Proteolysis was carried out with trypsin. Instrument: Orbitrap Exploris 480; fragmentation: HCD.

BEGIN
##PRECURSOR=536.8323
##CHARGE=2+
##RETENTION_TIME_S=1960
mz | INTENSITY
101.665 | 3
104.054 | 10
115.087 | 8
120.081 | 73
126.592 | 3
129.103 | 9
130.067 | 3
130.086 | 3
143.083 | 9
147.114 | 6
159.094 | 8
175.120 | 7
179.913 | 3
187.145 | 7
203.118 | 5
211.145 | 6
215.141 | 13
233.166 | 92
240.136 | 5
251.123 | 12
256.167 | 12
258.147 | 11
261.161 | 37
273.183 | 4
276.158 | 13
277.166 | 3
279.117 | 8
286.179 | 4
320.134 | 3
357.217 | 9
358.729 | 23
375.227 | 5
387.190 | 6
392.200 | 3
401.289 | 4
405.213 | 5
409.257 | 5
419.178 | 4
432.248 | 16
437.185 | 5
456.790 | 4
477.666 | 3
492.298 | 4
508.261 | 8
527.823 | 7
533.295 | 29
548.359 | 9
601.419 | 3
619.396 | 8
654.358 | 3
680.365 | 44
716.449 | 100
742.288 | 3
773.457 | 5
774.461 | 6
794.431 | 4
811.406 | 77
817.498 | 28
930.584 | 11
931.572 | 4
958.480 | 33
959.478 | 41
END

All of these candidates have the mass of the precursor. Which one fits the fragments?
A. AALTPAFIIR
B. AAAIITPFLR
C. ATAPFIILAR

Choice A (AALTPAFIIR). Per candidate, the matched b and y ions number 12 for A, 3 for B and 1 for C.

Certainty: 0.99
Fragment annotation:
m/z 175.12: y1
m/z 401.29: y3
m/z 548.36: y4
m/z 619.40: y5
m/z 716.45: y6
m/z 358.73: y6^2+
m/z 817.50: y7
m/z 409.26: y7^2+
m/z 930.58: y8
m/z 143.08: b2
m/z 256.17: b3
m/z 357.22: b4
m/z 456.79: y8-H2O^2+
m/z 115.09: a2
m/z 527.82: p-H2O^2+
m/z 286.18: internal ALT
m/z 120.08: immonium F
Looks chimeric with: IFMFTGVEK, charge 2, m/z 536.28; its peaks: y1 147.11, b2 261.16, y2 276.16, y3 375.23, b3 392.20, y4 432.25, y5 533.30, y6 680.37, y7 811.41, y8 958.48